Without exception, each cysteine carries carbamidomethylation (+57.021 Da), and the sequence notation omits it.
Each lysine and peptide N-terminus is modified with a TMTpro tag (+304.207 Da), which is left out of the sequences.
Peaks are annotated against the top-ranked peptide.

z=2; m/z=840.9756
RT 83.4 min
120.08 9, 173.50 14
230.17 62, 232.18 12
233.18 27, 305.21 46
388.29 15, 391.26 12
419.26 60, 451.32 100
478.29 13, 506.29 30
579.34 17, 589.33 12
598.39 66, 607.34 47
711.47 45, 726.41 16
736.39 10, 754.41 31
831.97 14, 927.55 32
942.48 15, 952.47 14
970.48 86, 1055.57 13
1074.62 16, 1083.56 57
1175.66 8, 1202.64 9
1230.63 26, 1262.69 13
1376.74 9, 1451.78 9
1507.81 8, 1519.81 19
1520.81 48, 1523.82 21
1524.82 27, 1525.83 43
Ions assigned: y1 +K at 451.32, y2 +F at 598.39, y3 +L at 711.47, y5 +SE at 927.55, y6 +F at 1074.62, y7 +T at 1175.66, y8 +S at 1262.69, b1 +N at 419.26, b2 +S at 506.29, b3 +T at 607.34, b4 +F at 754.41, b6 +SE at 970.48, b7 +L at 1083.56, b8 +F at 1230.63, b3-H2O at 589.33, b4-H2O at 736.39, b6-H2O at 952.47, a1 at 391.26, a2 at 478.29, a3 at 579.34, a4 at 726.41, a6 at 942.48, a7 at 1055.57, a8 at 1202.64, prec-H2O++ at 831.97, imm F at 120.08, intact tag at 305.21
Shortlist:
1. NSTFSELFK | very high
Molecular formula: C65[13C]14H123N13[15N]4O22; Backbone bonds with an ion: 7 of 8; Species: Rattus norvegicus; Residues whose order the peaks leave open: S5-E6

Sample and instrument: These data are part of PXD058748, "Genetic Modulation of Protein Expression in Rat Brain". Organism: Rattus norvegicus. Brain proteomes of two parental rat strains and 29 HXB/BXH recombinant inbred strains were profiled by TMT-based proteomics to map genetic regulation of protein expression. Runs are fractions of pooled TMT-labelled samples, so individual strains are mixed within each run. Experimental condition: material: whole brain. Peptides were produced with trypsin as the protease. Note that the data were acquired on Orbitrap Fusion with HCD fragmentation.